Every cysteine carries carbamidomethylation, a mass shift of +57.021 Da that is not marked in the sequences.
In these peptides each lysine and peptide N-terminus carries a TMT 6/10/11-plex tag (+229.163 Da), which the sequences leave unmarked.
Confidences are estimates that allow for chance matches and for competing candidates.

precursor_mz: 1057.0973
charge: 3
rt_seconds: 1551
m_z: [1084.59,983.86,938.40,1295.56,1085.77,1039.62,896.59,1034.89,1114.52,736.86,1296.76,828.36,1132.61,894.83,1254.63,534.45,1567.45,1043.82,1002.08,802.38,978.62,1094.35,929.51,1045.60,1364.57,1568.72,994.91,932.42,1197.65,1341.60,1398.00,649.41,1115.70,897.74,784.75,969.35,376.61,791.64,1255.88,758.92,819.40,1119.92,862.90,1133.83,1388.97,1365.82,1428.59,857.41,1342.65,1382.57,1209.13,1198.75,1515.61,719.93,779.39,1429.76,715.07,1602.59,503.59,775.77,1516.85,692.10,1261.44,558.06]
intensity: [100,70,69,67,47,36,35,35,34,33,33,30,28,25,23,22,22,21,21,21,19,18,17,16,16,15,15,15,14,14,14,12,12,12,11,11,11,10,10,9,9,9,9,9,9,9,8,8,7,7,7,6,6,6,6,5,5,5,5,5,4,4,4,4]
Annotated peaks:
  534.45 y_5
  649.41 y_6 +D
  896.59 y_8 +CS
  983.86 y_9 +S
  1084.59 y_10 +T
  1197.65 y_11 +I
  1254.63 y_12 +G
  1428.59 y_14 +SS
  715.07 y_14^2
  1515.61 y_15 +S
  1602.59 y_16 +S
  894.83 y_18^2 +GQ
  1119.92 y_22^2
  503.59 b_3 +ASD
  932.42 b_6 +S(+79.97)M(+15.99)D
  1132.61 b_8 +SL
  1295.56 b_9 +Y
  1382.57 b_10 +S
  692.10 b_10^2
  1043.82 b_18^2
  1094.35 b_19^2 +T
  1261.44 b_22^2 +SCS
  1398.00 b_25^2 +DGT
  1114.52 b_8-H2O
  1364.57 b_10-H2O
  994.91 b_18-H3PO4^2
  1034.89 b_18-H2O^2
  1388.97 b_25-H2O^2
  1341.60 y_13 or b_11-H3PO4
  897.74 y_8 iso1
  1085.77 y_10 iso1
  1115.70 b_8-H2O iso1
  1198.75 y_11 iso1
  1429.76 y_14 iso1
Suggested sequence: ASDS(+79.97)M(+15.99)DSLYSGQSSSSGITSCSDGTSNR, probability 0.55; AS(+79.97)DSM(+15.99)DSLYSGQSSSSGITSCSDGTSNR, probability 0.30; ASDSM(+15.99)DS(+79.97)LYSGQSSSSGITSCSDGTSNR, probability 0.10
Taxon: Homo sapiens | Measured neutral mass: 3168.270 Da

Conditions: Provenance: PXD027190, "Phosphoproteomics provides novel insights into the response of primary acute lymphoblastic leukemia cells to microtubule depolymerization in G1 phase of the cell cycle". Sample source (organism): Homo sapiens. The study asks which protein expression and phosphorylation changes follow microtubule depolymerization by vincristine in G1-phase primary acute lymphoblastic leukemia cells. Elutriated G1 cells were treated with vehicle or vincristine for 12 h, with or without palbociclib pretreatment to block death induction, in biological triplicate and measured by TMT-multiplexed phosphoproteomics and total proteomics. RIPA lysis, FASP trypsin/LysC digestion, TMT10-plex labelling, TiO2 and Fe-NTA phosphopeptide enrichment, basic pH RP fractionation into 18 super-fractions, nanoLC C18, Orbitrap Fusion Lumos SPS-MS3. Digestion: trypsin. Acquisition instrument: Orbitrap Fusion Lumos. Fragment tolerance: 0.5 m/z.